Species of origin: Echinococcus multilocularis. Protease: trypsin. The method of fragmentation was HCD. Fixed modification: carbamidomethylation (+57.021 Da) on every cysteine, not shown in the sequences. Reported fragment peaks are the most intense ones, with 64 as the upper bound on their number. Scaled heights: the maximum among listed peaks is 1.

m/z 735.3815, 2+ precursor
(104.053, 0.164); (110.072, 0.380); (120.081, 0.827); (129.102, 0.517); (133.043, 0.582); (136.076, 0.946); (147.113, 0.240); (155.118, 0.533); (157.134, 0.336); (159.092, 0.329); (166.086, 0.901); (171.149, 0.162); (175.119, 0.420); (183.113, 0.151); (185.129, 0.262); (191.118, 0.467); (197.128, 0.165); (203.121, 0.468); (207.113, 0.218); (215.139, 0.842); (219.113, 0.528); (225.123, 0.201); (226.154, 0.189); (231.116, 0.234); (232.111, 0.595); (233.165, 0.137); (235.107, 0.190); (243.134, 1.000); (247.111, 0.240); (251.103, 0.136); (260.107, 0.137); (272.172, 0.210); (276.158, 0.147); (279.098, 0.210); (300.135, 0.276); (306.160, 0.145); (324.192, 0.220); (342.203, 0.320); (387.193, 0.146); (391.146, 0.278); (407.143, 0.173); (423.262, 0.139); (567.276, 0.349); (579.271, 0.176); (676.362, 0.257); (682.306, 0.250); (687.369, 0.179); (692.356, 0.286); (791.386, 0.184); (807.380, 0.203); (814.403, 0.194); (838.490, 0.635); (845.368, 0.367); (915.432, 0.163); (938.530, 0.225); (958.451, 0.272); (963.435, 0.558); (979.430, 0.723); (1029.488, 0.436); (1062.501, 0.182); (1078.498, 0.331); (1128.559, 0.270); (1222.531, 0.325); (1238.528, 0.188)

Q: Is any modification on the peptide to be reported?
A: The answer is no.

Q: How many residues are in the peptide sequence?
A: Its length is 12 residues.

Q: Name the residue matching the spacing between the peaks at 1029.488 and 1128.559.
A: The separation is 99.071, consistent with valine (V) at residue mass 99.068.

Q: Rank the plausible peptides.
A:
* ELVVALYDYQEK (0.99)

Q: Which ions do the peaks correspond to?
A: y1-H2O at 129.10, Y immonium at 136.08, y1 at 147.11, a2 at 215.14, b2-H2O at 225.12, b2 at 243.13, y2 at 276.16, b3-H2O at 324.19, b3 at 342.20, b4-H2O at 423.26, y4 at 567.28, y5 at 682.31, y6 at 845.37, y7 at 958.45, y8 at 1029.49, y9 at 1128.56
Probably co-isolated: VM(+15.99)CVGDDIAWMR, charge 2, m/z 734.82; its peaks: y1 at 175.12, b2 at 247.11, y2 at 306.16, b3 at 407.14, y5 at 676.36, y6 at 791.39, y8 at 963.44, y9 at 1062.50, y10 at 1222.53